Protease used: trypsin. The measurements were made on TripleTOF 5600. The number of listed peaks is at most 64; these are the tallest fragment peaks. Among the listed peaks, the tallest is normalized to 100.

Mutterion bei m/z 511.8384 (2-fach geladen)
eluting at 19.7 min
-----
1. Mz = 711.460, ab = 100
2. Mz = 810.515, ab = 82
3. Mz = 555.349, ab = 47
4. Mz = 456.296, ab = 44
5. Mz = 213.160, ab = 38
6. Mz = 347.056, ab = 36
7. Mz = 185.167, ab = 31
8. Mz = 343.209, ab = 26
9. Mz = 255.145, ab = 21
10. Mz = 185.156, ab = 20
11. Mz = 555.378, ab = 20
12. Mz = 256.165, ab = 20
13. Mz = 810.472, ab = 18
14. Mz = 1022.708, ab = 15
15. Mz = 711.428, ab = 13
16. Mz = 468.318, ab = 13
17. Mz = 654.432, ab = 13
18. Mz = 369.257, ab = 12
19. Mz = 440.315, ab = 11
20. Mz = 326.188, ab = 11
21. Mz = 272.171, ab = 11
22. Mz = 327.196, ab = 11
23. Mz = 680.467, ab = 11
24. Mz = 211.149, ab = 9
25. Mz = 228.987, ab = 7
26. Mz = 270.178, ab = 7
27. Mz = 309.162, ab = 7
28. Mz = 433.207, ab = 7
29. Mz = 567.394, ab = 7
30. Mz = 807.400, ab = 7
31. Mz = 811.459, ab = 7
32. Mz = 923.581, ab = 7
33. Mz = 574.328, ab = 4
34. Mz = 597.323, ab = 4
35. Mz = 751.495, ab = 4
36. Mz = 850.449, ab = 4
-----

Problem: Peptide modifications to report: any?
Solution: No, none to report.

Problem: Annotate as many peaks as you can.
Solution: a2 at 185.167 | b2 at 213.160 | y2-NH3 at 255.145 | int(VGV) at 256.165 | y2 at 272.171 | y3-NH3 at 326.188 | y3 at 343.209 | b4 at 369.257 | y4 at 456.296 | b5 at 468.318 | b6 at 567.394 | y6 at 654.432 | b7 at 680.467 | y7 at 711.460 | b8 at 751.495 | y8 at 810.515

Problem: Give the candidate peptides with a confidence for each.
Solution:
1. VIVGVVLAPR	very strong